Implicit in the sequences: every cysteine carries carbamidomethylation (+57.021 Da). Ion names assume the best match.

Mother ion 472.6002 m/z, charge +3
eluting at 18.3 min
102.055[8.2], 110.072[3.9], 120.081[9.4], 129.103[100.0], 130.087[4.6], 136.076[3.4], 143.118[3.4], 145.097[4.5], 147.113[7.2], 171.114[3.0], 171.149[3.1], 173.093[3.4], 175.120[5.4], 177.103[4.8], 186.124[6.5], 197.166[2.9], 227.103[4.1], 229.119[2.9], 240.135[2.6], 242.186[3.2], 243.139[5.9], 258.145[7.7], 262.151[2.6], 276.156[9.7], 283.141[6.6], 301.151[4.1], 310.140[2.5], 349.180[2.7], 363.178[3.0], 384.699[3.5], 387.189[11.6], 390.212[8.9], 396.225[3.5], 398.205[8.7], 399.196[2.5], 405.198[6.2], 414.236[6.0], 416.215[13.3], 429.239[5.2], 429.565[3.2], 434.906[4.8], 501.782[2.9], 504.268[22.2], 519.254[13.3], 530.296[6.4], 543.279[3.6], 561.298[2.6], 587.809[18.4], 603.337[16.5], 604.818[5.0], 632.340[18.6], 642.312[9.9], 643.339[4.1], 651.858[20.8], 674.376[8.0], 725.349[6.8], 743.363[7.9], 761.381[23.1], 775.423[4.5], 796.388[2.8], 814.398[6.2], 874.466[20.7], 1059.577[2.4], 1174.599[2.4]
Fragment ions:
175.120  y1 +R
262.151  y2 +S
390.212  y3 +Q
519.254  y4 +E
632.340  y5 +L
761.381  y6 +E
874.466  y7 +L
501.782  y8(2+) +K
1059.577  y9 +G
530.296  y9(2+)
1174.599  y10 +D
587.809  y10(2+)
651.858  y11(2+) +K
434.906  y11(3+)
242.186  b2 +IK
414.236  b4 +DG
743.363  y6-H2O
643.339  y11-NH3(2+)
396.225  b4-H2O
301.151  internal KDG
102.055  immonium E
Top candidate: IKDGKLELEQSR, probability 99%
Calculated mass: 1414.7780 Da; Intensity explained: 35%; Backbone bonds with an ion: 11 of 11; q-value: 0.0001; Order taken from the database: none
Further peaks fit a co-eluting peptide: KGETPETAVVEEK (3+), giving y1 147.113, b2 186.124, y2 276.156, y3 405.198, b4 416.215, y4 504.268, y5 603.337, b6 642.312, y6 674.376, y7 775.423, b8 814.398

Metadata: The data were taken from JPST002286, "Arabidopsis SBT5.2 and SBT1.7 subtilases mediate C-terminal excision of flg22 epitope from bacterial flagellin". The sample: organism: Arabidopsis thaliana; strain: Columbia; material: submerged culture medium; genotype: wild type; medium: B5 liquid medium with 1% sucrose; extract: Lys-C/trypsin digest. Digestion of the proteins employed trypsin. Spectra were acquired by HCD fragmentation; the instrument was Q Exactive.